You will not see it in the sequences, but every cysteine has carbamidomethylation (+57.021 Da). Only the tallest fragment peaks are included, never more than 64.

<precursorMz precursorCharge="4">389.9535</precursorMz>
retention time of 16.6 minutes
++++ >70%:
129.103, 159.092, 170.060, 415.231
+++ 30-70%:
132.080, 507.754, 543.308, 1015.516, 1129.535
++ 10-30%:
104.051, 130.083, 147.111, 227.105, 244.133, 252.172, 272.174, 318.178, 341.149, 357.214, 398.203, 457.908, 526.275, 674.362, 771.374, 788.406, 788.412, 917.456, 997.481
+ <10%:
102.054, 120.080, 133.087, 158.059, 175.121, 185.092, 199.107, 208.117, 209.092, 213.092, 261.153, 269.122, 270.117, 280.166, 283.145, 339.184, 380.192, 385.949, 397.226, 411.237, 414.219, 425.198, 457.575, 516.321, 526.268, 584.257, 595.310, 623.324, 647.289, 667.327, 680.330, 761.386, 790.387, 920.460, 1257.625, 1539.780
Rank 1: WLKDPENMKPGNK
Conf.: confident, 99%
Molecular formula: C69H109N19O20S
Error: +2.0 ppm
Share of listed intensity explained: 53%
Cleavages seen: 11 of 12
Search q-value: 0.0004
Interpreted peaks:
102.054	immonium E
104.051	immonium M
129.103	y1-H2O
147.111	y1
159.092	immonium W
208.117	y4^2
244.133	y2-NH3
261.153	y2
269.122	int PGN
272.174	a2
318.178	y3
357.214	int LKD
398.203	y4-NH3
411.237	b3-NH3
414.219	int MKPG
415.231	y4
457.575	y12^3
507.754	y9^2
526.268	b4-NH3
623.324	b5-NH3
674.362	y6
771.374	y7-NH3
788.406	y7
917.456	y8
997.481	y9-NH3
1129.535	y10
1257.625	y11

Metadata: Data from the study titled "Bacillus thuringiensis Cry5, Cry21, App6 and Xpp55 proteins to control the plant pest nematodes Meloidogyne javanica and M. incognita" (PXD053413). Source species: Bacillus thuringiensis. Digestion of the proteins employed trypsin. Mass spectrometer: TripleTOF 6600.